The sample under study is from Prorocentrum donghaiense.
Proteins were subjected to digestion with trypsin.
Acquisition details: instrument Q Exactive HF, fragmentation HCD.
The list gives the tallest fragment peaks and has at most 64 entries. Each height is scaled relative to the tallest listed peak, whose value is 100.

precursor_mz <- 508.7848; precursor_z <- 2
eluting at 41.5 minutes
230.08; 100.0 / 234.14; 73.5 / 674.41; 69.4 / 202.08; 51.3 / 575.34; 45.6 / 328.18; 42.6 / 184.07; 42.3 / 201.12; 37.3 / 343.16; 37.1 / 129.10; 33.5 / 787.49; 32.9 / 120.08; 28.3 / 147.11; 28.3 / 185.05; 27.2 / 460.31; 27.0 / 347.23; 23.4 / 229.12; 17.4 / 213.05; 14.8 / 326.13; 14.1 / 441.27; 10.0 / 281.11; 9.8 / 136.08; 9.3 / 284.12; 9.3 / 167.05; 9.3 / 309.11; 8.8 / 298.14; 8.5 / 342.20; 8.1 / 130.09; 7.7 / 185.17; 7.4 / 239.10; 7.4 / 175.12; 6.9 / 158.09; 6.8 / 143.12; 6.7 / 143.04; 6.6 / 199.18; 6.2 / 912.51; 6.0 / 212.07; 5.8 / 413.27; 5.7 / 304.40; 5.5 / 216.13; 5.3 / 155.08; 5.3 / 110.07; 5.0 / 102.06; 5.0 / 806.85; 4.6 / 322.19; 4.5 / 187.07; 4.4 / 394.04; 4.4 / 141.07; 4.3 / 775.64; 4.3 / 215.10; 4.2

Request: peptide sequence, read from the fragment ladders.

Charge 2+ and m/z 508.7848 put the neutral mass of the precursor at 1015.555 Da.

y series read C-terminus first; origin at water plus a proton (19.018):
y1 147.11: +128.09 = K
y2 234.14: +87.03 = S
y3 347.23: +113.09 = L/I
y4 460.31: +113.08 = L/I
y5 575.34: +115.03 = D
y6 674.41: +99.07 = V
y7 787.49: +113.08 = L/I
Gap from the last y ion to MH+: 229.07 = a gap (could be D + N, in either order)

b-ion series, N-terminus onward, starting at 1.007 (a proton):
b2 230.08: +229.07 = a gap (could be D + N, in either order)
b3 343.16: +113.08 = L/I

Together the steps give [229.07]LVDLLSK, with each open stretch written as its mass. I and L are not distinguished.

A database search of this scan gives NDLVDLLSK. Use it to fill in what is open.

229.07 Da is ND, whose residues add up to 229.070.
Whole peptide: calculated 1015.555 Da, measured 1015.555.

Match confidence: almost certain
Peak labels: 129.10 [y1-H2O] | 130.09 [y1-NH3] | 147.11 [y1] | 201.12 [internal-LS] | 202.08 [a2] | 212.07 [b2-H2O] | 213.05 [b2-NH3] | 215.10 [internal-VD] | 216.13 [y2-H2O] | 229.12 [internal-DL] | 230.08 [b2] | 234.14 [y2] | 326.13 [b3-NH3] | 328.18 [internal-DLV] | 342.20 [internal-DLL] | 343.16 [b3] | 347.23 [y3] | 441.27 [internal-LVDL] | 460.31 [y4] | 575.34 [y5] | 674.41 [y6] | 787.49 [y7]